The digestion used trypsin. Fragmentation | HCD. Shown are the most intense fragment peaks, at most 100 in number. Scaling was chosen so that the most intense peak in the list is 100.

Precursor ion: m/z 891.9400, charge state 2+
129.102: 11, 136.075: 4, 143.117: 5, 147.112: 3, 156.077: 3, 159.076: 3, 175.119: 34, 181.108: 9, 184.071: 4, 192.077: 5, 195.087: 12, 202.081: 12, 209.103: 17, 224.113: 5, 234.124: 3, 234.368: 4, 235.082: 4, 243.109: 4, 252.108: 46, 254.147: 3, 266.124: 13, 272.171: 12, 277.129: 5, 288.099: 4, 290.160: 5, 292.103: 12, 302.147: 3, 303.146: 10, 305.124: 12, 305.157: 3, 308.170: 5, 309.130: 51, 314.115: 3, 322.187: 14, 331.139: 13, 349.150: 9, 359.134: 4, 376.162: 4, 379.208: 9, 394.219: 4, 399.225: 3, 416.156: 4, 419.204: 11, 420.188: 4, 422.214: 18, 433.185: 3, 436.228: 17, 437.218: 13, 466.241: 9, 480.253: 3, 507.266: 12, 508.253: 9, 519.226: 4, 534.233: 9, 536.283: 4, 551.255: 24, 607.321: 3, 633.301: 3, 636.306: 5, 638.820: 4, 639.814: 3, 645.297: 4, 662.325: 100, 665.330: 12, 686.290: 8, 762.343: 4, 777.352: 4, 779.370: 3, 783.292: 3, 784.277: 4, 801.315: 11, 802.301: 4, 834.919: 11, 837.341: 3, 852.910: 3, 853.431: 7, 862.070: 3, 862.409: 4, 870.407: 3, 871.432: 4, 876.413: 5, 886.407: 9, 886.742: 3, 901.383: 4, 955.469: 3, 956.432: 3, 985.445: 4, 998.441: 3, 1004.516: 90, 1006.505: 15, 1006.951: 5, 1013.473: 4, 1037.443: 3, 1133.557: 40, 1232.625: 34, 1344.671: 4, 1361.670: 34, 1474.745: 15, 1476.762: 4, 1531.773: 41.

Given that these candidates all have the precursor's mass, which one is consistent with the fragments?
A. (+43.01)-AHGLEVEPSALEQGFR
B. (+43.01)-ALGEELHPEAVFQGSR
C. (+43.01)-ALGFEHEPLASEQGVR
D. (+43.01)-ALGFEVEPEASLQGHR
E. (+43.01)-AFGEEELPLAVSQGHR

Chosen: A ((+43.01)-AHGLEVEPSALEQGFR).

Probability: 99%
Peaks accounted for: {"y9": 1004.516, "b3": 309.130, "b2": 252.108, "y14": 1531.773, "y10": 1133.557, "y11": 1232.625, "y1": 175.119, "y12": 1361.670, "b5": 551.255, "b4": 422.214, "y13": 1474.745, "y2": 322.187, "internal HG": 195.087, "y4": 507.266, "y15^2": 834.919, "y3": 379.208, "a2": 224.113, "y5": 636.306, "internal HGL": 308.170, "b8": 876.413, "a4": 394.219, "b7": 779.370, "y2-NH3": 305.157, "internal GLEV": 399.225, "internal SA": 159.076}